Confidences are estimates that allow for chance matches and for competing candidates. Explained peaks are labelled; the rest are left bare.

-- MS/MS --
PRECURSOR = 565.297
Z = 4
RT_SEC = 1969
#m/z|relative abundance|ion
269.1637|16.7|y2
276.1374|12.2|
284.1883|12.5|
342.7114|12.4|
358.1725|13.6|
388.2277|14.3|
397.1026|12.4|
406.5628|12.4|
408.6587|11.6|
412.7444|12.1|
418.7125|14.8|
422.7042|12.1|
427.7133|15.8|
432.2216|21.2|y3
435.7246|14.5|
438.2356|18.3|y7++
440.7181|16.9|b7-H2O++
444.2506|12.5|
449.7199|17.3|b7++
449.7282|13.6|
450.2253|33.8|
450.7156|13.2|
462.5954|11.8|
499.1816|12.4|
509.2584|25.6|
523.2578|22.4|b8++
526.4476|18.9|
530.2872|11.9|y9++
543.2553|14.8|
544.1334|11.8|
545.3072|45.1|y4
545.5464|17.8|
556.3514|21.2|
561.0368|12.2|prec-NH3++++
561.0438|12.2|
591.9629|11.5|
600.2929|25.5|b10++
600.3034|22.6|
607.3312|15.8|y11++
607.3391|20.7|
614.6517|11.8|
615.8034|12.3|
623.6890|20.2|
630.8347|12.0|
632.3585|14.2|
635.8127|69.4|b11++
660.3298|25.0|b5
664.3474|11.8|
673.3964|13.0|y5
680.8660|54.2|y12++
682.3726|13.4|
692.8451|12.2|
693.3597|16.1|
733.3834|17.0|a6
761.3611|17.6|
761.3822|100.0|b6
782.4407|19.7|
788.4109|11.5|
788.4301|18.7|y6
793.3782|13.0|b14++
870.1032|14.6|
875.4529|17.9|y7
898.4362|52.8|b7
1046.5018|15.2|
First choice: RMQIMTHFPGAISDKIYIH
ID confidence: very high, 99%
Modified residues: none
Formula: C102H160N28O26S2
Bonds covered: 12 of 18
Organism: Mus musculus

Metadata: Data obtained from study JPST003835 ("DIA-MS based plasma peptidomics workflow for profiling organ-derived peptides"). This sample is of Mus musculus origin. The analysis was done without digesting the sample with a protease. What were the spectra measured on? timsTOF HT.